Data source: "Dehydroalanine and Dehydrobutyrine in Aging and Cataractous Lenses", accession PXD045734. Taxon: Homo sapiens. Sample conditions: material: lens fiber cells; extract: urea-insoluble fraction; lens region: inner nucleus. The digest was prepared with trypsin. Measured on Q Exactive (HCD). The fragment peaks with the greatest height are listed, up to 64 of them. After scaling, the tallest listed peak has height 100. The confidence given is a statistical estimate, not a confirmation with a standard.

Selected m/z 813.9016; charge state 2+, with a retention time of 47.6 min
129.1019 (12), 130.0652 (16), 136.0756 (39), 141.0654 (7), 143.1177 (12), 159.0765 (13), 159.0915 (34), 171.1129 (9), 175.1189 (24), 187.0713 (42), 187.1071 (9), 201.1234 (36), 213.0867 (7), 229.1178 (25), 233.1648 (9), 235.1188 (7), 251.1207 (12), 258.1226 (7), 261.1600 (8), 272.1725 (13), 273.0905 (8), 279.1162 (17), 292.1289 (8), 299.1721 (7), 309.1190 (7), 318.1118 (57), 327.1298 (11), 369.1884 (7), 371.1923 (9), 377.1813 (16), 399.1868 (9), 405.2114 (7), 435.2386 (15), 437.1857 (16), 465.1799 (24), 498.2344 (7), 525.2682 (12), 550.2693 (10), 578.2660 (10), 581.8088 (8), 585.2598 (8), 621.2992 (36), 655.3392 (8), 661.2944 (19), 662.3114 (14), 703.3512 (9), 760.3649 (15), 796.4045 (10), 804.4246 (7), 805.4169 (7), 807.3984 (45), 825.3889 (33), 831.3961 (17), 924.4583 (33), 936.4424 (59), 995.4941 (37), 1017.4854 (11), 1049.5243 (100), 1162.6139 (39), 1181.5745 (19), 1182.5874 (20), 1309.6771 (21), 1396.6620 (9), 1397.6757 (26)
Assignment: GEMFILEK[+58.0055]GEYPR
Est. probability: 75%
Precursor neutral mass: 1625.789 Da
Ion assignments:
immonium Y: 136.08
a2: 159.08
y1: 175.12
b2: 187.07
int. FI-CO: 233.16
int. MF-CO: 251.12
int. FI: 261.16
y2: 272.17
int. MF: 279.12
b3: 318.11
y3: 435.24
a4: 437.19
b4: 465.18
y8 2+: 525.27
a5: 550.27
b5: 578.27
y9 2+: 581.81
y5: 621.30
y10 2+: 655.34
y6: 807.40
y7: 936.44
y8: 1049.52
y9: 1162.61
y10: 1309.68